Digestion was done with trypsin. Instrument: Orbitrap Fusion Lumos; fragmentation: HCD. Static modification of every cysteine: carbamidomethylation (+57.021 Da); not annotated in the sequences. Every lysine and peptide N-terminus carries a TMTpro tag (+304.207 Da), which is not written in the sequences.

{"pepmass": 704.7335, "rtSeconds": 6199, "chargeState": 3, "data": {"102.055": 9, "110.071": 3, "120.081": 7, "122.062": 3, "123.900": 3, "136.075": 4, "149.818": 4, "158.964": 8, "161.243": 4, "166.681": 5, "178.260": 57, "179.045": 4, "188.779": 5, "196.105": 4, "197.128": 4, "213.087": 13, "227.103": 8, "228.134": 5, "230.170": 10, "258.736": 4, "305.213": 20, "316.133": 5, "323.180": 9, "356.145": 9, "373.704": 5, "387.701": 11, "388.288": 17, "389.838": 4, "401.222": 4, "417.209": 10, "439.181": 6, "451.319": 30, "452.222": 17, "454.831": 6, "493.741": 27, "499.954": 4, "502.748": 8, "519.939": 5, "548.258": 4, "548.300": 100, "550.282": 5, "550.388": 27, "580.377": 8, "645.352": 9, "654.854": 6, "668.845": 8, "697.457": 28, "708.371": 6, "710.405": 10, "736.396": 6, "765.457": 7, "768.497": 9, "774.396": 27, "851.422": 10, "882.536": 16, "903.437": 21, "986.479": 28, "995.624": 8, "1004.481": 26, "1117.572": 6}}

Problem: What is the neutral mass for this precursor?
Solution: A neutral mass of 2111.179 Da follows from (m/z − 1.00728) × 3.

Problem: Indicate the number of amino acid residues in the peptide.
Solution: Length: 14 residues.

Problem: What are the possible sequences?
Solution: GADPEETILNAFKV [99%]

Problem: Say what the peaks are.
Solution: 102.06 = imm. E; 120.08 = imm. F; 213.09 = int DP; 227.10 = int PE; 228.13 = int LN; 305.21 = whole tag; 356.15 = int PEE; 548.30 = b3; 550.39 = y2; 580.38 = int FK; 645.35 = b4; 697.46 = y3; 765.46 = int NAFK; 768.50 = y4; 774.40 = b5; 882.54 = y5; 903.44 = b6; 986.48 = b7-H2O; 995.62 = y6; 1004.48 = b7; 1117.57 = b8

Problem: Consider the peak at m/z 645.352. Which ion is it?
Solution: m/z 645.352 corresponds to b4, i.e. the first 4 residues (GADP), charge 1+.

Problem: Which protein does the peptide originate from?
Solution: Myosin regulatory light chain 2, ventricular/cardiac muscle isoform (Myl2, P51667), residues 92 to 105.

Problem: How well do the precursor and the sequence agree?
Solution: Theoretical m/z = 704.7326, thus error = +1.3 ppm.

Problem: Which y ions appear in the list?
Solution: y2, y3, y4, y5 and y6.